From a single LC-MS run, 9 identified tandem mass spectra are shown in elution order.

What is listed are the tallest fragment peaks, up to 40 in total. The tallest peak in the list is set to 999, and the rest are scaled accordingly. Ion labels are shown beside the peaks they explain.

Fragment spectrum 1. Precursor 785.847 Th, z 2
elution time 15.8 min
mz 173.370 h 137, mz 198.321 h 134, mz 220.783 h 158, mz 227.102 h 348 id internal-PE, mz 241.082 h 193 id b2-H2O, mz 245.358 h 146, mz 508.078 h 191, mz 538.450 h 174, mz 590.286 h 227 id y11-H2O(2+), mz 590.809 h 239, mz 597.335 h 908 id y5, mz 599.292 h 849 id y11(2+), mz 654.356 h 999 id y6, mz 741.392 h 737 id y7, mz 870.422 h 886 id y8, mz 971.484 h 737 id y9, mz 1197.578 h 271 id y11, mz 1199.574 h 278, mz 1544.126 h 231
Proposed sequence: EEDPETESGPPVER
Probability correct: 90%
Cleavages seen: 6 of 13
Order taken from the database: E1-D3, P4-E5, P10-R14

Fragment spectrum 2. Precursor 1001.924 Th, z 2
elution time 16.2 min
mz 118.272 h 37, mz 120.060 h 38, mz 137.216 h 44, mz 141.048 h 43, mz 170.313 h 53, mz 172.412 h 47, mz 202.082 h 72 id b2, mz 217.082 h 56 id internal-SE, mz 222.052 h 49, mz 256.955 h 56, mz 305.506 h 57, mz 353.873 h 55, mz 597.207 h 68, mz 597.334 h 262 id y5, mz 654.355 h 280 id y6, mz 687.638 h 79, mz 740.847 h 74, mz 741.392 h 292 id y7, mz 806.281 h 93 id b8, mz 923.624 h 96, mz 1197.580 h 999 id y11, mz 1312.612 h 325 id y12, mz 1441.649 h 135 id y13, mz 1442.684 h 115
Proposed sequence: NSSGSEEDPETESGPPVER
Probability correct: 90%
Cleavages seen: 7 of 18
Order taken from the database: N1-S2, S3-E6, P9-E12, P15-R19

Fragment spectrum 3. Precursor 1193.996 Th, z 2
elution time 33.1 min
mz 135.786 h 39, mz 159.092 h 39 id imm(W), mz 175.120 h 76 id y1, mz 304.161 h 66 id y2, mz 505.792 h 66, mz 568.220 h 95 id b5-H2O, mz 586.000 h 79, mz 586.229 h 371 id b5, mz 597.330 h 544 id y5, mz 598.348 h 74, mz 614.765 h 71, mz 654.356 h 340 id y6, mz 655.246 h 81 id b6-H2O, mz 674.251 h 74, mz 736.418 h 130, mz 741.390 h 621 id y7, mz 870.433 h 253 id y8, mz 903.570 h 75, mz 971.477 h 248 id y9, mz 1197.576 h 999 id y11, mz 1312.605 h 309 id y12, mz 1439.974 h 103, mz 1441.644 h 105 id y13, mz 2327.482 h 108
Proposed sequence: (-17.03)-QSWNSSGSEEDPETESGPPVER
Probability correct: 99%
Cleavages seen: 11 of 21
Order taken from the database: Q1-S5, S6-E9, P12-E13, P18-V20

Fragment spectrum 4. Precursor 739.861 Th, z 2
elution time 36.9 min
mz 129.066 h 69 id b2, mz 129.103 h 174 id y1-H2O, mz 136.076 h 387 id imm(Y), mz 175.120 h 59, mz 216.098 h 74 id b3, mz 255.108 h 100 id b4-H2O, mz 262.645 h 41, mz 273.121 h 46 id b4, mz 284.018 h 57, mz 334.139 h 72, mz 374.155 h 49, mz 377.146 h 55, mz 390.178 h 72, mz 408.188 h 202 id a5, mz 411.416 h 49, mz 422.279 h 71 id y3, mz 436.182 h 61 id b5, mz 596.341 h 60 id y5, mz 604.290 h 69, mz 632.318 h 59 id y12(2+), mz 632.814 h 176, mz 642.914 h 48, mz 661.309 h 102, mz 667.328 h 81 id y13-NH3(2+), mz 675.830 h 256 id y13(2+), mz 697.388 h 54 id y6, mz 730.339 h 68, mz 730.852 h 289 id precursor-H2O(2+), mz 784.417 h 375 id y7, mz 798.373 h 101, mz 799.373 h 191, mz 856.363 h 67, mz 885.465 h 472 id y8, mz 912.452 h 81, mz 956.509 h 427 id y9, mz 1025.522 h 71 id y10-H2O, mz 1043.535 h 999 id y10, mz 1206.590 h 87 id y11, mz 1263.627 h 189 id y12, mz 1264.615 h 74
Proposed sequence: GASGYSATSTSSFKK
Probability correct: 99%
Cleavages seen: 10 of 14
Order taken from the database: G1-A2, F13-K15

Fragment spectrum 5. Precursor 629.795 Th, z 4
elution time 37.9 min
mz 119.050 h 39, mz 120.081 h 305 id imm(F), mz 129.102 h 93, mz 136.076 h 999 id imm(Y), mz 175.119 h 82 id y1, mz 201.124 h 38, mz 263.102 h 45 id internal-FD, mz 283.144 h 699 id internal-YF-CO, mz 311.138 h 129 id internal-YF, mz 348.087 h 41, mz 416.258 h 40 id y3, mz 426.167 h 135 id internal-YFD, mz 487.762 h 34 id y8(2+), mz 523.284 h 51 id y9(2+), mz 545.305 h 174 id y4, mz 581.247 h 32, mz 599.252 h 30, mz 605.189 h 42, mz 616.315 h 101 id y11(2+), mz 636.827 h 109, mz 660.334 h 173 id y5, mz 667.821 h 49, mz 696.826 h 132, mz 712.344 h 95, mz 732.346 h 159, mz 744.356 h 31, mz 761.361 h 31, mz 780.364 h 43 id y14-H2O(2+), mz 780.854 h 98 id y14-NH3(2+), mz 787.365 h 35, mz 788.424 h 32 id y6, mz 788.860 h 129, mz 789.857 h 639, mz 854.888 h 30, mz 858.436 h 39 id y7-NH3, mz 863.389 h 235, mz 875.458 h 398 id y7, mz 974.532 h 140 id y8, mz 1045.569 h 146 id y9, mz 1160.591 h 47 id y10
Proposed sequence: (+43.01)-DTLQKYFDAC(+57.02)ADAVSKDELQR
Probability correct: 90%
Cleavages seen: 10 of 20
Order taken from the database: D1-C10, L19-Q20

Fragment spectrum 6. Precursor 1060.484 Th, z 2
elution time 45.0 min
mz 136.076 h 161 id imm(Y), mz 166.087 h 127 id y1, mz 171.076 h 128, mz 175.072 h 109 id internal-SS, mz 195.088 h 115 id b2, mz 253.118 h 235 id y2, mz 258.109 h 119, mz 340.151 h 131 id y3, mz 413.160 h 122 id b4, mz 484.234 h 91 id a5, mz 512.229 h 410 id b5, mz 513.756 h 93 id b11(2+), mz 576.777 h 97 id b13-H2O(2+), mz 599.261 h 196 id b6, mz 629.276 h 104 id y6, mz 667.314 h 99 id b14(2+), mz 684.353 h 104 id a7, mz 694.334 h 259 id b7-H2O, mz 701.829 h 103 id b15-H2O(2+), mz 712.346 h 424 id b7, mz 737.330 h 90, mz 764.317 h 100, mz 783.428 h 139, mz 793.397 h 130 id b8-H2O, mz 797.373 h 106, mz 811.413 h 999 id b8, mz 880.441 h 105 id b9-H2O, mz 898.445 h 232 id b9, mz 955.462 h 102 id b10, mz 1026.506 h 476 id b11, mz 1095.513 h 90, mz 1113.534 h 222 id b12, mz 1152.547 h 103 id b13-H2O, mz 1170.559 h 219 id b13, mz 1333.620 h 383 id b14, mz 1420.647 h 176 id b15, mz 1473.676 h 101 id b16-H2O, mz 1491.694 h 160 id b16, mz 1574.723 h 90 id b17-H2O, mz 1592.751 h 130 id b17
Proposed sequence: HGSMVSLVSGASGYSATSTSSF
Probability correct: 99%
Cleavages seen: 18 of 21
Order taken from the database: H1-G2, S3-M4, S18-T19

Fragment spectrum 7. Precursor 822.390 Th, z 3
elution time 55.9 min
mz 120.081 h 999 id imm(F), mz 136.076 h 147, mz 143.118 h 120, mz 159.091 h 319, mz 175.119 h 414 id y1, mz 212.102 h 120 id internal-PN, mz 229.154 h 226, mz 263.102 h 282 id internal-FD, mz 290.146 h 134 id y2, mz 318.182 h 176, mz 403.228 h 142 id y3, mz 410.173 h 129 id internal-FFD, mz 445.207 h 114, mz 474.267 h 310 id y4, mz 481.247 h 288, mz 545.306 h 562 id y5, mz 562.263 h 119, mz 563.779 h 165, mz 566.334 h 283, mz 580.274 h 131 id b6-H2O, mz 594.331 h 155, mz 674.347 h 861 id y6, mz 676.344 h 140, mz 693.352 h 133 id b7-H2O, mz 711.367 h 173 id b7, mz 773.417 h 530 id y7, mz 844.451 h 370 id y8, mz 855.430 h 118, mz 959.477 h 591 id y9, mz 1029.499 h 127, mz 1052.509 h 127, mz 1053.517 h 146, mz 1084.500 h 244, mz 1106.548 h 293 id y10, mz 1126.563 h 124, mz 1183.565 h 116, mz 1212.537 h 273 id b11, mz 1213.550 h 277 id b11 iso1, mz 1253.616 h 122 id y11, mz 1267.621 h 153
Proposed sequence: EGPNSLINEEEFFDAVEAALDR
Probability correct: 99%
Cleavages seen: 12 of 21
Order taken from the database: E1-I7, N8-E11

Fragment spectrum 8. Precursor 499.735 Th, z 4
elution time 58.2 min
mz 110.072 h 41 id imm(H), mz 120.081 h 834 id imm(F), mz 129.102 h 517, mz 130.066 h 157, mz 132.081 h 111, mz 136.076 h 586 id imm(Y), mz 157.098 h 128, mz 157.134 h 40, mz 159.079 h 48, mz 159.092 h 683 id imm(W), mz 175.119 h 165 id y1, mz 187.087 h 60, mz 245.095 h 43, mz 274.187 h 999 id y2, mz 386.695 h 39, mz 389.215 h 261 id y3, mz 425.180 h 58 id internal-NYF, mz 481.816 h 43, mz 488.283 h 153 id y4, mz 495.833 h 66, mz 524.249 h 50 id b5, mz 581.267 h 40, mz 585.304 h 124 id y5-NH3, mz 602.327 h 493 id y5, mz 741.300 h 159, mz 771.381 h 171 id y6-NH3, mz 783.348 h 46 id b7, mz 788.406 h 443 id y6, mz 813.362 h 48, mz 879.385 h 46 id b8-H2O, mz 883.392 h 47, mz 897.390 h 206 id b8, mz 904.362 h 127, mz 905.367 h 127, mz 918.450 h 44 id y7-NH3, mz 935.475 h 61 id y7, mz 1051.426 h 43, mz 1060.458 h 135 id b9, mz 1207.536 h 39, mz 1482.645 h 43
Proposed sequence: VTGHEVC(+57.02)NYFWNVDVR picked at isotope +1
Probability correct: 90%
Cleavages seen: 10 of 15
Order taken from the database: V1-E5, V6-C7

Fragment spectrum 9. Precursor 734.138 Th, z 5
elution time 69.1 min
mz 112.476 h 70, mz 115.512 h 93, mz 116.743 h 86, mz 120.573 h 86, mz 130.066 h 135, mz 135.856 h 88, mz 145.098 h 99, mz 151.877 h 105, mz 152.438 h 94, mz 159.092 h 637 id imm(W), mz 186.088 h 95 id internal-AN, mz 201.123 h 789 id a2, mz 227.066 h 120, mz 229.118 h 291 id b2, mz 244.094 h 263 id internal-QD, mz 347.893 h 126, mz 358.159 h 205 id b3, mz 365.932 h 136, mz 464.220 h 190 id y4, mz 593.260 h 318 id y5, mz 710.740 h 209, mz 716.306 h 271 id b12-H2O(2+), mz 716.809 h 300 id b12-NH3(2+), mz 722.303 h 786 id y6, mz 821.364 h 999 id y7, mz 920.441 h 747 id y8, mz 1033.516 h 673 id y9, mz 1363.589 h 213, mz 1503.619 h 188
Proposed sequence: VEEMVQNHMTYSLQDVGGDANWQLVVEEGEMK picked at isotope +1
Probability correct: 85%
Cleavages seen: 8 of 31
Order taken from the database: V1-E2, M4-Q23, G29-K32

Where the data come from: The sample was sourced from Homo sapiens. Dissociation method: HCD.